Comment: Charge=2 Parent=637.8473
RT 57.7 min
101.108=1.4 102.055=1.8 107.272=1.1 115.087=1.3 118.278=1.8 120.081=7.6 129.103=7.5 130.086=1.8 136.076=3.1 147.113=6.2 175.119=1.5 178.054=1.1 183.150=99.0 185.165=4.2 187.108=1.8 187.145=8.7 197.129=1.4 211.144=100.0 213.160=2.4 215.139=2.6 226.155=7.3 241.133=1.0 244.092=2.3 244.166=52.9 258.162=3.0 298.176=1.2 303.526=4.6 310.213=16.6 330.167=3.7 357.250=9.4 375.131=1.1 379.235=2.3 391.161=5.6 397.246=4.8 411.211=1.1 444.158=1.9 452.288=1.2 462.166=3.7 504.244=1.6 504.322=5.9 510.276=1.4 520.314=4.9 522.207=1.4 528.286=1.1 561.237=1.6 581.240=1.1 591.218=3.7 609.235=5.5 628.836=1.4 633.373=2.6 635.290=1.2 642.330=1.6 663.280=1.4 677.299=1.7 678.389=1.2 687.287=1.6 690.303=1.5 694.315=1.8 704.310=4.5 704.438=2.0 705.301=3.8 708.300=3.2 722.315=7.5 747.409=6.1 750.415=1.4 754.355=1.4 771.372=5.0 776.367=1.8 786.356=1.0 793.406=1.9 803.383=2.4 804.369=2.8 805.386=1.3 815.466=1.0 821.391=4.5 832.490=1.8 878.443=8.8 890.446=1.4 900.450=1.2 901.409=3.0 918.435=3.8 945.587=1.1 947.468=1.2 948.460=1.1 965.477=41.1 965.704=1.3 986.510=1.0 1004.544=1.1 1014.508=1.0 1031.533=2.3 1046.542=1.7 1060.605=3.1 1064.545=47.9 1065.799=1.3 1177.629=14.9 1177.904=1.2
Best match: PLVSMNEFLPK
How sure: 0.99
Modifications: none
Monoisotopic mass: 1273.6740 Da
Explained intensity: 80%
Assignments:
y1	147.113
y2	244.166
y3	357.250
y4	504.322
y6	747.409
y7	878.443
y8	965.477
y9	1064.545
y10	1177.629
b2	211.144
b3	310.213
b4	397.246
b5	528.286
b6	642.330
b7	771.372
b8	918.435
b9	1031.533
y1-H2O	129.103
y1-NH3	130.086
y2-H2O	226.155
y8-H2O	947.468
y8-NH3	948.460
y9-H2O	1046.542
b4-H2O	379.235
b5-H2O	510.276
b8-NH3	901.409
b9-NH3	1014.508
a2	183.150
a8	890.446
p-H2O^2+	628.836
int(LV-CO)	185.165
int(VS)	187.108
int(LV)	213.160
int(NE)	244.092
int(MNE)	375.131
int(NEF)	391.161
int(SMNE)	462.166
int(NEFL)	504.244
Imm-K	101.108
Imm-E	102.055
Imm-F	120.081

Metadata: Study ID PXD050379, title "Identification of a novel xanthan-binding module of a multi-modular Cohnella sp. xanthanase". Sample organism: Cohnella sp. Recorded for this sample: strain: 56 VKM B-36720; genome: JAZDQE000000000; material: culture supernatant (secretome); extract: in-gel tryptic digest. Proteins were subjected to digestion with trypsin. Spectra were acquired by HCD fragmentation; the instrument was Q Exactive HF.